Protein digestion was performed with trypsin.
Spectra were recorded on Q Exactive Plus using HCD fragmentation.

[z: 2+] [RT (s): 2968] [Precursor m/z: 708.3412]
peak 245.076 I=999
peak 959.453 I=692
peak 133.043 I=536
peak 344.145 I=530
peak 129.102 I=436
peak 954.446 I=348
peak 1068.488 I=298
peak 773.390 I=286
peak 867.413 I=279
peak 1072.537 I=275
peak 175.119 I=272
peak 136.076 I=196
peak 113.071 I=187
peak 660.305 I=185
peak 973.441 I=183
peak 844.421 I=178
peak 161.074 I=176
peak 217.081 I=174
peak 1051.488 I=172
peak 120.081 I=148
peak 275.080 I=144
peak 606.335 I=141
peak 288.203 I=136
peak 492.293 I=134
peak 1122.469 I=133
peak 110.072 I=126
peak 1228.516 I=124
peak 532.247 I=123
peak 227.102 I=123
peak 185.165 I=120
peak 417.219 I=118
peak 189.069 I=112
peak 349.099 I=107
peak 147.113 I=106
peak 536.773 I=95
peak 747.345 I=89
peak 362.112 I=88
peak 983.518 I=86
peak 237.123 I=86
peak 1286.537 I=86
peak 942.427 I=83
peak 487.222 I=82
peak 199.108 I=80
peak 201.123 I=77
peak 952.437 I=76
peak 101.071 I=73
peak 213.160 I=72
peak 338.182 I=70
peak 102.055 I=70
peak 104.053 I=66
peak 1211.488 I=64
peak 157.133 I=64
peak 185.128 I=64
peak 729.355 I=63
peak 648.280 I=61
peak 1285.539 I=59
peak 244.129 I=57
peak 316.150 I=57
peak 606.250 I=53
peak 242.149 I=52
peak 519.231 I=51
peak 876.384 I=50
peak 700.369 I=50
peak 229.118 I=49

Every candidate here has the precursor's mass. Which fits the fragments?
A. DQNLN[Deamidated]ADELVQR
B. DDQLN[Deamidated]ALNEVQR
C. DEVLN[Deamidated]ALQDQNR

Answer: C, DEVLN[Deamidated]ALQDQNR. The b and y ions that match come to 1 for A, 1 for B and 11 for C.

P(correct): 99%
Marked peaks:
| m/z | ion |
|---|---|
| 101.071 | imm(Q) |
| 102.055 | imm(E) |
| 157.133 | AL-CO internal |
| 175.119 | y1 |
| 185.128 | AL internal |
| 185.165 | VL-CO internal |
| 201.123 | EV-CO internal |
| 213.160 | VL internal |
| 217.081 | a2 |
| 229.118 | EV internal |
| 242.149 | LQ internal |
| 245.076 | b2 |
| 316.150 | a3 |
| 344.145 | b3 |
| 417.219 | y3 |
| 532.247 | y4 |
| 536.773 | y9++ |
| 660.305 | y5 |
| 773.390 | y6 |
| 844.421 | y7 |
| 867.413 | b8-NH3 |
| 942.427 | y8-NH3 |
| 959.453 | y8 |
| 1072.537 | y9 |